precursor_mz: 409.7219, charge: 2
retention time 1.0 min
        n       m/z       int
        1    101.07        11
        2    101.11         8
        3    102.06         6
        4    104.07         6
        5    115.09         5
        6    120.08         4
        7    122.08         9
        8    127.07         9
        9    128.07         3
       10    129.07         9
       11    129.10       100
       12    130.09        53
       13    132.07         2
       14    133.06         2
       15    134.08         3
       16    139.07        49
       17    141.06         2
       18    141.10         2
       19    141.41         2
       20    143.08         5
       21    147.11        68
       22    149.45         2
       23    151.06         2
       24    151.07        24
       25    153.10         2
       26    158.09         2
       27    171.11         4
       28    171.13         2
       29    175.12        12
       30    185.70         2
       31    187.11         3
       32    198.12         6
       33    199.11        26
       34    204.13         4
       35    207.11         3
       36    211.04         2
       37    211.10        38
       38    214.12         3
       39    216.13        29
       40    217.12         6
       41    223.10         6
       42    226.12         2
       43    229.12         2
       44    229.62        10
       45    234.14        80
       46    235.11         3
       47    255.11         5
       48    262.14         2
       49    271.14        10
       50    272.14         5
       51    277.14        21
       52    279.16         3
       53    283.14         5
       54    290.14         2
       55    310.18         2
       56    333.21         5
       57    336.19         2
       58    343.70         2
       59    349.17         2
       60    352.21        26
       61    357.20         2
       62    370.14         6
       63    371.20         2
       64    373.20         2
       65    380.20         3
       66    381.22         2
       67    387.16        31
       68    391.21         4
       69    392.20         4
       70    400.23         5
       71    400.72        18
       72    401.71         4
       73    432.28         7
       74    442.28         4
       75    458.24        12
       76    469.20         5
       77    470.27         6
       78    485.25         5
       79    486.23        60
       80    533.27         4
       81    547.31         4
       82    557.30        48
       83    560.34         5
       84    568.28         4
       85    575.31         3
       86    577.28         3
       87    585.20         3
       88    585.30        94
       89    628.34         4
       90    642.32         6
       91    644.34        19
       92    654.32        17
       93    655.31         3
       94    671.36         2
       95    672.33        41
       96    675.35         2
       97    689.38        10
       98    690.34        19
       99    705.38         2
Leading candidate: DRDVVSK (prob. 99%)
Modifications: none | Chemical formula: C33H59N11O13 | Mass error: -0.2 ppm | Bond coverage: 6 of 6 | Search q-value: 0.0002 | Order taken from the database: none
Marked peaks:
147.11  y1
234.14  y2
333.21  y3
432.28  y4
547.31  y5
352.21  y6 2+
272.14  b2
387.16  b3
486.23  b4
585.30  b5
672.33  b6
129.10  y1-H2O
130.09  y1-NH3
216.13  y2-H2O
217.12  y2-NH3
343.70  y6-NH3 2+
255.11  b2-NH3
370.14  b3-NH3
469.20  b4-NH3
235.11  b4-NH3 2+
568.28  b5-NH3
654.32  b6-H2O
458.24  a4
557.30  a5
644.34  a6
400.72  prec-H2O 2+
187.11  int(VS)
371.20  int(RDV)
470.27  int(RDVV)
101.11  imm. K

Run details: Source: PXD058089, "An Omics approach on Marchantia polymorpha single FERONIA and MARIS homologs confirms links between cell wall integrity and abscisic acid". The sample was obtained from Marchantia polymorpha. Sample conditions: run type: fraction series; material: thallus with rhizoids; pooled conditions: Tak-1, Tak-2, Mpfer-1, Mpmri-1; extract: strong cation exchange fractionation; fraction: SCX fraction 6. The proteins underwent trypsin digestion. Acquisition: HCD on Q Exactive Plus.